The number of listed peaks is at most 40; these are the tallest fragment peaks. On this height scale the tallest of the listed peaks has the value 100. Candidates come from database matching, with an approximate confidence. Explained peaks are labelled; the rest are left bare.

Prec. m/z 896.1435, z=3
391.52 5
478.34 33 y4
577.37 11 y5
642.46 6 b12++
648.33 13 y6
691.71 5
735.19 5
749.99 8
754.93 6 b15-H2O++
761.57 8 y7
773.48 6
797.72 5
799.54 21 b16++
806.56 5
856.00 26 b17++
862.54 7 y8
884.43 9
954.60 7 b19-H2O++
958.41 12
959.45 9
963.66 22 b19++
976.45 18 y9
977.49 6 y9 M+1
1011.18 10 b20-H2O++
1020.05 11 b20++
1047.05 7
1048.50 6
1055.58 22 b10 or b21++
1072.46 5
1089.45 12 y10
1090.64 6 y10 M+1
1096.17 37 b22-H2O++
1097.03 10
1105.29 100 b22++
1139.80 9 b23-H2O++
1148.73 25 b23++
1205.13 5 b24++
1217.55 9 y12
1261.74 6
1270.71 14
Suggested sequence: FEALAAHDSLVEVSGALNTIAVSLMK
Conf.: firm
Other contenders: none close
Modified residues: none | Precursor mass error: +1.5 ppm | Cleavages seen: 11 of 25 | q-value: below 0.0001

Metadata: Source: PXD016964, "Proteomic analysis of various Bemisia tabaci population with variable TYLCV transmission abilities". The sample was sourced from Bemisia tabaci. Sample details: material: whole adult insects; medium: cotton seedlings. The enzyme used for digestion was trypsin. The instrument in this experiment was LTQ Orbitrap Velos. Fragments were measured at unit resolution, so match them within 0.5 m/z.